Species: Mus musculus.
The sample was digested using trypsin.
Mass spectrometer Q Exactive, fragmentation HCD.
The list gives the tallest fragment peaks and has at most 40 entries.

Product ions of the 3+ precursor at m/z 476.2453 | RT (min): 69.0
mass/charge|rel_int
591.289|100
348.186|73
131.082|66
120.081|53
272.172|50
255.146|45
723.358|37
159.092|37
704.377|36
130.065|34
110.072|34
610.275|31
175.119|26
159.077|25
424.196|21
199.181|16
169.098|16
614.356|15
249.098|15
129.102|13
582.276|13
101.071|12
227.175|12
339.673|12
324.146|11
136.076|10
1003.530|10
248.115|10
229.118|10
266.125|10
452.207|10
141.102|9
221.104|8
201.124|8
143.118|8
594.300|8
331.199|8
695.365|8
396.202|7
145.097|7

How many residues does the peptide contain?
It contains 12 residues.

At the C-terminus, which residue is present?
It is arginine (R).

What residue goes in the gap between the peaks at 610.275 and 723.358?
The separation is 113.083, consistent with leucine or isoleucine (L/I) at residue mass 113.084.

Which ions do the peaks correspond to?
101.071,imm. Q
110.072,imm. H
120.081,imm. F
131.082,a2
159.077,b2
159.092,imm. W
175.119,y1
199.181,internal LL-CO
201.124,internal LD-CO
227.175,internal LL
229.118,internal LD
255.146,y2-NH3
266.125,internal QH
272.172,y2
324.146,internal HW
396.202,a4
424.196,b4
452.207,internal QHW
582.276,a5
591.289,y5
610.275,b5
695.365,a6
704.377,y6
723.358,b6
1003.530,y8

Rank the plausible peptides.
SAQHWLLDGFPR
ID confidence: high, 99%
Also possible: none

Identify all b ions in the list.
b2, b4, b5 and b6.

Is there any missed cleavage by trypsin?
Zero missed sites.

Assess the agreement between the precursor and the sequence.
We calculate m/z 476.2457, so the error is -0.9 ppm.

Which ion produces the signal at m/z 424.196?
That's b4 at m/z 424.196, in other words the first 4 residues (SAQH), charge 1+.